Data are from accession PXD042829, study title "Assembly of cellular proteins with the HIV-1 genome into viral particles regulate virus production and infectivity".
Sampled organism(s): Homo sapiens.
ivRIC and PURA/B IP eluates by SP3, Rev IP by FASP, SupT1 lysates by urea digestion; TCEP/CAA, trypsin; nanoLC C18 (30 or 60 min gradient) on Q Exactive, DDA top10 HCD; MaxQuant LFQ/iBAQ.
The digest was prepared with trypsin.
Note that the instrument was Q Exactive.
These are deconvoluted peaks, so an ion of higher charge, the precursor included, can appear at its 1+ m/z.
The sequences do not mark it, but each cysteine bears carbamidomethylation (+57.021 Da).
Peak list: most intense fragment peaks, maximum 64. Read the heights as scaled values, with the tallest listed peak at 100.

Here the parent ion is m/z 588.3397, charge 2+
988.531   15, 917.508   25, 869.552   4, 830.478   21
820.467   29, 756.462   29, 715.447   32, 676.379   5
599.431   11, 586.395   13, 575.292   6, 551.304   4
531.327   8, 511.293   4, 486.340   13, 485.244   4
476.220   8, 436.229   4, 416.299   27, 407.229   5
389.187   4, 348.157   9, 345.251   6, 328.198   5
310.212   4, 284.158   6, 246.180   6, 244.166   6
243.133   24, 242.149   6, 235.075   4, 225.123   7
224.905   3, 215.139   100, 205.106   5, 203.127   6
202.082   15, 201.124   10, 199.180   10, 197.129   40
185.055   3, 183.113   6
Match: ELISM[Oxidation]IQVVK [0.99]
PTMs: oxidation on M5
Formula: C52H94N12O16S
Precursor mass error: +1.4 ppm
Explained intensity: 42%
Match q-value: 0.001
Protein match: Receptor-type tyrosine-protein phosphatase C (PTPRC, P08575)
Location: 1136-1145
Order not fixed by the main ion series: E1-L2, S4-M5, I6-Q7, V9-K10
Annotation:
y2	246.180
y3	345.251
y5	586.395
y7	820.467
b2	243.133
y7-CH4SO	756.462
y8-CH4SO	869.552
b2-H2O	225.123
a2	215.139
int(M[Oxidation]IQ)	389.187
int(SM[Oxidation]IQ)	476.220